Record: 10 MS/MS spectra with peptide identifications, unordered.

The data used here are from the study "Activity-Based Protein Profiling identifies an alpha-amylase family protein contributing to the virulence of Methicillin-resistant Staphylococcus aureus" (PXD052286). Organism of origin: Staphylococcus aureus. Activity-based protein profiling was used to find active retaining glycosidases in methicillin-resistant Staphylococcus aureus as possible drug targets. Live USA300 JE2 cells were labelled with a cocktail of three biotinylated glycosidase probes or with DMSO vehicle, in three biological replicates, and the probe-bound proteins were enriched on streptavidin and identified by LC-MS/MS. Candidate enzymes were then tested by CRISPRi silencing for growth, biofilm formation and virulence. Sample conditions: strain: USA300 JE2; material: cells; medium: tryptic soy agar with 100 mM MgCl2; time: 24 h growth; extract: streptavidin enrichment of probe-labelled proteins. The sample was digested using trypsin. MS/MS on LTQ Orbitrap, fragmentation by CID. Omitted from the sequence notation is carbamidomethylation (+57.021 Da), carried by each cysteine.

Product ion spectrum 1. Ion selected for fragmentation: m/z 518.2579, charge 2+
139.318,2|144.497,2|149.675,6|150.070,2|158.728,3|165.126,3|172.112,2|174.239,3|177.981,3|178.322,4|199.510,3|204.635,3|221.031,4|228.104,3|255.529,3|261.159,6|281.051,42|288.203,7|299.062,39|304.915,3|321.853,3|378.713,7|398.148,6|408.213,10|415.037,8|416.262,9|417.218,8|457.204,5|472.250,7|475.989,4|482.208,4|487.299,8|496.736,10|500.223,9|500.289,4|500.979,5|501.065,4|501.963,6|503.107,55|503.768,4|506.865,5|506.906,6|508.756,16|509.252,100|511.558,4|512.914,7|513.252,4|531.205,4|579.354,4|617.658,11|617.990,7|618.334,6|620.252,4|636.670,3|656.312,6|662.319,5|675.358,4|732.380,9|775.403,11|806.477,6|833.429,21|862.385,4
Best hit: MATGGMAGALR
Match confidence: firm, 99%
Peak assignments:
y(2): 288.203
y(4): 416.262
y(5): 487.299
y(6): 618.334
y(7): 675.358
y(8): 732.380
y(9): 833.429
y(9)++: 417.218
b(7): 620.252
y(9)-H2O++: 408.213
b(6)-H2O: 531.205
p-H2O++: 509.252

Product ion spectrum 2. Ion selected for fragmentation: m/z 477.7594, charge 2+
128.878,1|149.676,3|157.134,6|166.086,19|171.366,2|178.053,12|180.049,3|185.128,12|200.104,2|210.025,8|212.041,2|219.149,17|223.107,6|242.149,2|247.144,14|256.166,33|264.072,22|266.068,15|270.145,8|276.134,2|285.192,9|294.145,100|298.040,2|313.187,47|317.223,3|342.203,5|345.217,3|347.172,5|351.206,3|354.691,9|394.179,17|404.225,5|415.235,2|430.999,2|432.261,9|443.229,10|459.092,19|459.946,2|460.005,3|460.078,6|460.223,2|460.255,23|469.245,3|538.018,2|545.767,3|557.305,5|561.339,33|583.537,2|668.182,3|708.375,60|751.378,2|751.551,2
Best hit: FVM(+15.99)PIFGK
Match confidence: firm, 98%
Peak assignments:
y(3): 351.206
y(5): 561.339
y(6): 708.375
y(6)++: 354.691
y(7)++: 404.225
b(2): 247.144
b(3): 394.179
b(6): 751.378
a(2): 219.149
p-NH3++: 469.245
int(PIFG): 415.235

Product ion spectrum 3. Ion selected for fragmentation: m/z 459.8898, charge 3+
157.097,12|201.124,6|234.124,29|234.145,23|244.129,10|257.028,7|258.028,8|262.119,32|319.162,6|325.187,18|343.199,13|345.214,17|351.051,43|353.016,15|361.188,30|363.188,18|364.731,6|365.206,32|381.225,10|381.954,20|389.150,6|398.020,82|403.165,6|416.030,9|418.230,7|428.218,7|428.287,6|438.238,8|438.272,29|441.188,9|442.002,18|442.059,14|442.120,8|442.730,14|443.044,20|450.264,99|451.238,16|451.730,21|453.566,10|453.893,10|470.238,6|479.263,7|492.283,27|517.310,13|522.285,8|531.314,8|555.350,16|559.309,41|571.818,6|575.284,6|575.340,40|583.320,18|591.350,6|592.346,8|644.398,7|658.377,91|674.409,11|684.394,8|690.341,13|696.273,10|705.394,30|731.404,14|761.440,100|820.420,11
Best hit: DHWQEVIDHAK
Match confidence: good, 90%
Peak assignments:
y(4): 470.238
y(5): 583.320
b(5): 696.273
y(2)-NH3: 201.124
p-H2O+++: 453.893

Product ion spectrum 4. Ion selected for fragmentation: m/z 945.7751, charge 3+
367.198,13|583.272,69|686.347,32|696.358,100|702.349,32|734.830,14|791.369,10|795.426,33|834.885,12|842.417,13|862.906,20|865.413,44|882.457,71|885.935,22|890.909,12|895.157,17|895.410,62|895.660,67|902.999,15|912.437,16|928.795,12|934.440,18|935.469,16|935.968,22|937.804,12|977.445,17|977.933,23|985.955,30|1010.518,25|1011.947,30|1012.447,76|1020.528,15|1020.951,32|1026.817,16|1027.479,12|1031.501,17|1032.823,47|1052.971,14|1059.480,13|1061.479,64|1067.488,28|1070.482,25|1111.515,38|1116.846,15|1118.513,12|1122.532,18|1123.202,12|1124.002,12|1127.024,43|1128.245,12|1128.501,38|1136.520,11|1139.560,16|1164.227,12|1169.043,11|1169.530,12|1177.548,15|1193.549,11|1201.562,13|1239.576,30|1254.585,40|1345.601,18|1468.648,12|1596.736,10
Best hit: VVGDM(+15.99)ALYM(+15.99)VQNDLDEQSVITDGYK
Match confidence: firm, 99%
Peak assignments:
y(3): 367.198
y(5): 583.272
y(6): 696.358
y(7): 795.426
y(8): 882.457
y(9): 1010.518
y(10): 1139.560
y(11): 1254.585
y(14): 1596.736
y(15)++: 862.906
y(16)++: 912.437
y(17)++: 985.955
y(18)++: 1067.488
b(7): 702.349
b(8): 865.413
b(9): 1012.447
b(10): 1111.515
b(11): 1239.576
b(13): 1468.648
y(10)-NH3: 1122.532
y(17)-NH3++: 977.445

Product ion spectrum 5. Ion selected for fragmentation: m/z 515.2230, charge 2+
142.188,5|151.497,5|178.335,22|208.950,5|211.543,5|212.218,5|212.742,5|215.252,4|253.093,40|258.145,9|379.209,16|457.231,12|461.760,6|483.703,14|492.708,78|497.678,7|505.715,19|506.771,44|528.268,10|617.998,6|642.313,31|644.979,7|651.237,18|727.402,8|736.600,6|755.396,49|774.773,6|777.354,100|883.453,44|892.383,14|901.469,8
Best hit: HDPEGDFGR
Match confidence: good, 90%
Peak assignments:
y(3): 379.209
y(7): 777.354
y(8): 892.383
b(2): 253.093
b(6): 651.237

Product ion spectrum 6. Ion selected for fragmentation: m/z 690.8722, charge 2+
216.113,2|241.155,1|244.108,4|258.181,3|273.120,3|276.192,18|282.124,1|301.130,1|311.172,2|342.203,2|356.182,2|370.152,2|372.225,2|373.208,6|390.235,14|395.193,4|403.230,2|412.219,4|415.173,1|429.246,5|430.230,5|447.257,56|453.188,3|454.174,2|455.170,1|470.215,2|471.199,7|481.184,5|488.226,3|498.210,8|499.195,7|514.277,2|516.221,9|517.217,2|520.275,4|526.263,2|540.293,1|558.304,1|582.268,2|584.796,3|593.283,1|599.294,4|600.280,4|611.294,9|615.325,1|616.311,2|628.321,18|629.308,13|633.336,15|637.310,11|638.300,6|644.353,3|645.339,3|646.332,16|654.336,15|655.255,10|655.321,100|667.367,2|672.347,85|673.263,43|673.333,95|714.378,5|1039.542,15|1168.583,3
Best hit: VIEPDLPELEAR
Match confidence: good, 90%
Peak assignments:
y(6): 714.378
y(9): 1039.542
y(9)++: 520.275
y(10): 1168.583
y(10)++: 584.796
b(3): 342.203
b(6): 667.367

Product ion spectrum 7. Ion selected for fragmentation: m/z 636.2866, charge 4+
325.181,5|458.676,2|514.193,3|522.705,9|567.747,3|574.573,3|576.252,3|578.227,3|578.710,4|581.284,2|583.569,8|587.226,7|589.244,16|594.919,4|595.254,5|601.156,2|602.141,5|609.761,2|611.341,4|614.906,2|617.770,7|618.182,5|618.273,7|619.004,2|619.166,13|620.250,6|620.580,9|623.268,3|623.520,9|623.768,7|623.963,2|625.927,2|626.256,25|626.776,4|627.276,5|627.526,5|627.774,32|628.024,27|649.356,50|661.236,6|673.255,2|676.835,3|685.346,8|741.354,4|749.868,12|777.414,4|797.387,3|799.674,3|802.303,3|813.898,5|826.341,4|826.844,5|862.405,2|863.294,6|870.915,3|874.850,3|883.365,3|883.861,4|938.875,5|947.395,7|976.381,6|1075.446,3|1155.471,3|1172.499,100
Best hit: GSHEFDENQEVHQNNQPEYLK
Match confidence: good, 90%
Peak assignments:
y(5): 649.356
y(5)++: 325.181
y(6): 777.414
y(11)++: 685.346
y(12)++: 749.868
y(13)++: 813.898
y(14)++: 870.915
y(15)+++: 623.963
b(6): 673.255
b(7): 802.303
b(8)++: 458.676
b(9)++: 522.705
b(10)++: 587.226
b(14)++: 826.341
b(15)++: 883.365
b(15)+++: 589.244
b(16)++: 947.395
y(11)-NH3++: 676.835
y(12)-NH3++: 741.354
y(14)-NH3++: 862.405
b(9)-NH3++: 514.193
b(10)-H2O++: 578.227
b(10)-NH3++: 578.710
b(15)-NH3++: 874.850
b(16)-NH3++: 938.875
b(14)++ isotope: 826.844
b(15)++ isotope: 883.861

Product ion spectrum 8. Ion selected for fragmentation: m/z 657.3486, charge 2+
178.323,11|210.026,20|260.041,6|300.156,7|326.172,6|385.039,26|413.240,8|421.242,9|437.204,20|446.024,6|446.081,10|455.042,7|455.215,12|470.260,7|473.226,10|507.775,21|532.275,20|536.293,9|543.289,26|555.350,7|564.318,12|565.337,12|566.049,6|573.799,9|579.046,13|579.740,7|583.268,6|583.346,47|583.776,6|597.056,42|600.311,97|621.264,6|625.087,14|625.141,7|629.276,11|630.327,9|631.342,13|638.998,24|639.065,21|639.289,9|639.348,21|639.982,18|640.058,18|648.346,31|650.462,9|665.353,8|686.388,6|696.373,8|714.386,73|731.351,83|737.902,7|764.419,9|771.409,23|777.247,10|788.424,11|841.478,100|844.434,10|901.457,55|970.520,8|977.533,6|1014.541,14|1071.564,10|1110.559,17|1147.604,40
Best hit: GEIIGIMGPNGAGK
Match confidence: firm, 99%
Peak assignments:
y(6): 543.289
y(7): 600.311
y(8): 731.351
y(9): 844.434
y(10): 901.457
y(11): 1014.541
y(11)++: 507.775
y(12)++: 564.318
b(3): 300.156
b(4): 413.240
b(5): 470.260
b(6): 583.346
b(7): 714.386
b(8): 771.409
b(12): 1110.559
b(6)-H2O: 565.337
b(7)-H2O: 696.373
a(6): 555.350
a(7): 686.388
p-H2O++: 648.346

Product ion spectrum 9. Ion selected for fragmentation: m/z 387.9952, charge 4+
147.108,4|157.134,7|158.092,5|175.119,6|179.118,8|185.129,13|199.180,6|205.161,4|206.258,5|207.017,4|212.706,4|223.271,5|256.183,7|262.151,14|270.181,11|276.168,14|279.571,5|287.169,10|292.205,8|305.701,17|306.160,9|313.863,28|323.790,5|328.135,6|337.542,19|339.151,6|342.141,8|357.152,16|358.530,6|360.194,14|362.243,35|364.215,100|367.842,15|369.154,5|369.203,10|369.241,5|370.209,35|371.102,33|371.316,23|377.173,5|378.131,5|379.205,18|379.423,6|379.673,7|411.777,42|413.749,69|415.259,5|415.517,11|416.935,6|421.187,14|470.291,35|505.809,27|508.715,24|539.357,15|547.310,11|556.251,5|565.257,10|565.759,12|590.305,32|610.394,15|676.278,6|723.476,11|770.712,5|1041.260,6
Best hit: TKPIVAIVGRPNVGK
Match confidence: good, 90%
Peak assignments:
y(7)++: 364.215
y(8)++: 413.749
y(8)+++: 276.168
y(9)++: 470.291
y(9)+++: 313.863
y(10)++: 505.809
y(10)+++: 337.542
b(5): 539.357
b(5)++: 270.181
b(6): 610.394
b(6)++: 305.701
b(7): 723.476
b(7)++: 362.243
b(8)++: 411.777
int(AI-CO): 157.134
int(AI): 185.129

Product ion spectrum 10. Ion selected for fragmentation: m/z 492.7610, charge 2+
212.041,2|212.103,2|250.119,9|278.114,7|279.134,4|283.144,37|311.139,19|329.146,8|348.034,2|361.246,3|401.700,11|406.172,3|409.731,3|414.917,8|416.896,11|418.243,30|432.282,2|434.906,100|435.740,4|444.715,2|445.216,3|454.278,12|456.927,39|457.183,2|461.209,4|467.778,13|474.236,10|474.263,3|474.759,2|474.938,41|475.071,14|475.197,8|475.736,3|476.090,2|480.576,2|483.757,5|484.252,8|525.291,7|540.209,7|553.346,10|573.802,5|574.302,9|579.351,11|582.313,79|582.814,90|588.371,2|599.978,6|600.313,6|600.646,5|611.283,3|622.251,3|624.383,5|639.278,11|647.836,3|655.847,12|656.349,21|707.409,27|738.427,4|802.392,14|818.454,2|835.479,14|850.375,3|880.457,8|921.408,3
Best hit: NYQFATLK
Match confidence: good, 90%
Peak assignments:
y(3): 361.246
y(4): 432.282
y(5): 579.351
y(6): 707.409
y(7)++: 435.740
b(2): 278.114
b(3): 406.172
a(2): 250.119
p-H2O++: 483.757
p-NH3++: 484.252